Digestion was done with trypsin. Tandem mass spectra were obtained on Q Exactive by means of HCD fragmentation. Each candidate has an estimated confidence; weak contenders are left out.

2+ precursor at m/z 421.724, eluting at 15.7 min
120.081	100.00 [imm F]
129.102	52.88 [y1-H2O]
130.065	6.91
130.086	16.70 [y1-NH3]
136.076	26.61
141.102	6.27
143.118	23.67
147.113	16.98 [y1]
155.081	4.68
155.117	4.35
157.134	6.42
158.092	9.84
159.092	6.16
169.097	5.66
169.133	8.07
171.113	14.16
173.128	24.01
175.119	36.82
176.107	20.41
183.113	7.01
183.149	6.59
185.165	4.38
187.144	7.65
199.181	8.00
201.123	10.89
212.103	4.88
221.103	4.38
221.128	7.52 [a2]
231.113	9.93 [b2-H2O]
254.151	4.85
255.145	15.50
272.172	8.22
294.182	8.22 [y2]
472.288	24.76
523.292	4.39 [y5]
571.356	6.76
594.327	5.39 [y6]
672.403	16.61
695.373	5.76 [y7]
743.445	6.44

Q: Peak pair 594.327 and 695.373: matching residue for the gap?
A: Subtraction gives 101.046, which matches the residue mass of threonine (T) (101.048).

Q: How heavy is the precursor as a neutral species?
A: From (m/z − 1.00728) × 2 we get 841.433 Da.

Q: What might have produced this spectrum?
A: FTAGTAFK - secure, 99%